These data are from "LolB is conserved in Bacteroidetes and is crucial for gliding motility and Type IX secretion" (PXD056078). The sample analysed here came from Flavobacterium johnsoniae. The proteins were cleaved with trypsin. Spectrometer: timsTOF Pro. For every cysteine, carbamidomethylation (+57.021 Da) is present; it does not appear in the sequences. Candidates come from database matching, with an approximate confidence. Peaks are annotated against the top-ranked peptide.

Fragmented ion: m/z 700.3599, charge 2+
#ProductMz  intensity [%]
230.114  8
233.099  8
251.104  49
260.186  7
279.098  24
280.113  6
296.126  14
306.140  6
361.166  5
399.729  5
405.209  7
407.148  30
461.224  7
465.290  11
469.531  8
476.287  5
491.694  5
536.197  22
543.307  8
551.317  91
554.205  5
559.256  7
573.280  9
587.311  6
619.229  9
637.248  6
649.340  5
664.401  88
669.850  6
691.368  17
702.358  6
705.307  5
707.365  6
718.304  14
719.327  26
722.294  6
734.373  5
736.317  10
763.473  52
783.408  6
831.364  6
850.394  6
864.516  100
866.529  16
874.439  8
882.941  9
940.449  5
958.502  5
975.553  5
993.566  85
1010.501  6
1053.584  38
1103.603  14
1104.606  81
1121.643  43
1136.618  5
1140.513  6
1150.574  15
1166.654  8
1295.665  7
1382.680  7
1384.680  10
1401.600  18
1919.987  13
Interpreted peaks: 551.317 = y(5), 664.401 = y(6) +I, 763.473 = y(7) +V, 864.516 = y(8) +T, 993.566 = y(9) +E, 279.098 = b(2) +DY, 407.148 = b(3) +Q, 536.197 = b(4) +E, 637.248 = b(5) +T, 736.317 = b(6) +V, 1140.513 = b(10), 975.553 = y(9)-H2O, 1103.603 = y(10)-H2O, 1104.606 = y(10)-NH3, 619.229 = b(5)-H2O, 718.304 = b(6)-H2O, 251.104 = a(2), 405.209 = int ISGF
Shortlist:
- DYQETVISGFLK [99%]
PTMs: none | Chemical formula: C64H98N14O21 | Precursor error: +1.5 ppm | Matched intensity: 61% | Bonds covered: 7 of 11 | Taxon: Flavobacterium johnsoniae | Measured neutral mass: 1398.705 Da